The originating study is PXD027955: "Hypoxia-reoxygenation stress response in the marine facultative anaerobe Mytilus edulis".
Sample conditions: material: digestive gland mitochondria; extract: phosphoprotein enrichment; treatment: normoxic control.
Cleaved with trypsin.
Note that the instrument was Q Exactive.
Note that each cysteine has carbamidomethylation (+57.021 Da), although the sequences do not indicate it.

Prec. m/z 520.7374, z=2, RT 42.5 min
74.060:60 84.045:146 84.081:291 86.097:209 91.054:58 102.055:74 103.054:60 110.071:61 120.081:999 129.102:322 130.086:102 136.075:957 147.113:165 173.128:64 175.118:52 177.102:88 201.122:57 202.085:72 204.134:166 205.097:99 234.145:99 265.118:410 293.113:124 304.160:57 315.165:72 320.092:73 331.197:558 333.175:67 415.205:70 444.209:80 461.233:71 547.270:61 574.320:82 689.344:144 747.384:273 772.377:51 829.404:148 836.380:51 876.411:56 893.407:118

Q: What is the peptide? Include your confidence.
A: FGM(ox)DLQEGK
Posterior probability: 99%

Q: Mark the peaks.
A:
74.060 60 ?
84.045 146 immonium E-H2O
84.081 291 immonium K-NH3
86.097 209 immonium L/I
91.054 58 ?
102.055 74 immonium E
103.054 60 ?
110.071 61 ?
120.081 999 immonium F
129.102 322 y1-H2O
130.086 102 y1-NH3
136.075 957 ?
147.113 165 y1
173.128 64 ?
175.118 52 ?
177.102 88 a2
201.122 57 ?
202.085 72 ?
204.134 166 y2
205.097 99 b2
234.145 99 ?
265.118 410 ?
293.113 124 ?
304.160 57 ?
315.165 72 y3-H2O
320.092 73 internal GM(ox)D
331.197 558 ?
333.175 67 y3
415.205 70 ?
444.209 80 y4-NH3
461.233 71 y4
547.270 61 ?
574.320 82 y5
689.344 144 y6
747.384 273 ?
772.377 51 y7-CH4SO
829.404 148 y8-CH4SO
836.380 51 y7
876.411 56 ?
893.407 118 y8

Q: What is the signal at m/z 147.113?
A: At m/z 147.113: y1, corresponding to the last residue (K), charge 1+.

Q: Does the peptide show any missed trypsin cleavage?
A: Missed cleavages: none.